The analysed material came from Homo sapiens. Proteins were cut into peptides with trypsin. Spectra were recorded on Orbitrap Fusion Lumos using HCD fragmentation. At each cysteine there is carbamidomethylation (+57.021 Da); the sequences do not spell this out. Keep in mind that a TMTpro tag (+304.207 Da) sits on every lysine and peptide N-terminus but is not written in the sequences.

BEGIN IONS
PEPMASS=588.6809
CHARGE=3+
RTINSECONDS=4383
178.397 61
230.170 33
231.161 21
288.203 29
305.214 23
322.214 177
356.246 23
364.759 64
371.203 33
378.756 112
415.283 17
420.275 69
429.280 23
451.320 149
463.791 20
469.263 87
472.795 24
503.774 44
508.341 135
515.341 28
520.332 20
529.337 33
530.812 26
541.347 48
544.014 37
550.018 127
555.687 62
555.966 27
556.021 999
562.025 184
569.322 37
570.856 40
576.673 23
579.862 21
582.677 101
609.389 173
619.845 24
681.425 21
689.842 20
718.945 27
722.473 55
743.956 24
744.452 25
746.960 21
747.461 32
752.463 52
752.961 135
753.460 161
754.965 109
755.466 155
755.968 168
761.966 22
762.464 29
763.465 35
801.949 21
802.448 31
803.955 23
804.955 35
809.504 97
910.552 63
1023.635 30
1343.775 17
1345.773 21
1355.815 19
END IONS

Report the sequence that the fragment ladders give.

Charge 3+ and m/z 588.6809 put the neutral mass of the precursor at 1763.021 Da.

The y series goes from the C-terminus, and its starting value is water plus a proton (19.018):
y1 451.320: +432.302 = K(+304.21)
y2 508.341: +57.021 = G
y3 609.389: +101.048 = T
y4 722.473: +113.084 = L/I
y5 809.504: +87.031 = S
y6 910.552: +101.048 = T
y7 1023.635: +113.083 = L/I
MH+ exceeds the last y ion by 740.39, corresponding to an unresolved gap

From these steps alone: {740.39}LTSLTGK. L stands for leucine or isoleucine, which have the same mass.

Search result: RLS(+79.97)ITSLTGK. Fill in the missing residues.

Gap 740.39 -> (+304.21)-RLS(+79.97) (740.391)
The peptide's calculated mass is 1763.020 Da.

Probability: 99%
Annotated peaks: 231.161 (b1 2+), 305.214 (tag ion), 322.214 (b3-H3PO4 2+), 371.203 (b3 2+), 378.756 (b4-H3PO4 2+), 429.280 (b5-H3PO4 2+), 451.320 (y1), 469.263 (b5-H2O 2+), 472.795 (b6-H3PO4 2+), 508.341 (y2), 529.337 (b7-H3PO4 2+), 556.021 (precursor-H3PO4 3+), 569.322 (b7-H2O 2+), 579.862 (b8-H3PO4 2+), 582.677 (precursor-H2O 3+), 609.389 (y3), 619.845 (b8-H2O 2+), 722.473 (y4), 809.504 (y5), 910.552 (y6), 1023.635 (y7)